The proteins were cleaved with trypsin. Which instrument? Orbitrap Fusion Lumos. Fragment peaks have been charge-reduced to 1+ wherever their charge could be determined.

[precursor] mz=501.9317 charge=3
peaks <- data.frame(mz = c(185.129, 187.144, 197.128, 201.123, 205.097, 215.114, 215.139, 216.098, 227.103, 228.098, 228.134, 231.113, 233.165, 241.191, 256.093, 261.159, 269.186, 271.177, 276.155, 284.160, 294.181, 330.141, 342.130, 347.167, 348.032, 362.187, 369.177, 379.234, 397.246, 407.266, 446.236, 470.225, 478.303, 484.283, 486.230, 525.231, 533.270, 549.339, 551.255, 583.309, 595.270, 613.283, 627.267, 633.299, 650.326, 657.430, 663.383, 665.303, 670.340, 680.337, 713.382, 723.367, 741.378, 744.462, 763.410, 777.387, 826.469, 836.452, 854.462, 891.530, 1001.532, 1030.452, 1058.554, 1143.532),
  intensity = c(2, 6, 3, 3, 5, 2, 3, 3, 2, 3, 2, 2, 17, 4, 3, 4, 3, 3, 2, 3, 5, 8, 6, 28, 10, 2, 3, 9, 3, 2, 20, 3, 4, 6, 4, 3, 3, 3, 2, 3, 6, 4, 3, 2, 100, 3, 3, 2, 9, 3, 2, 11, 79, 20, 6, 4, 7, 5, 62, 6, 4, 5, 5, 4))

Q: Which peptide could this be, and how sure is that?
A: KPEDLSALFGVGDR (0.99)

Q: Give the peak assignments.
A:
650.326 → y6
741.378 → b7
854.462 → b8
347.167 → y3
446.236 → y4
233.165 → LF-CO internal
723.367 → b7-H2O
670.340 → b6
330.141 → y3-NH3
826.469 → a8
763.410 → y7
342.130 → PED internal
205.097 → FG internal
1058.554 → b10
836.452 → b8-H2O
613.283 → PEDLSA internal
261.159 → LF internal
1001.532 → b9
486.230 → y5-NH3
201.123 → LS internal
470.225 → b4
583.309 → b5
713.382 → a7
362.187 → b7-H2O++
633.299 → y6-NH3
185.129 → AL internal
227.103 → b4-NH3++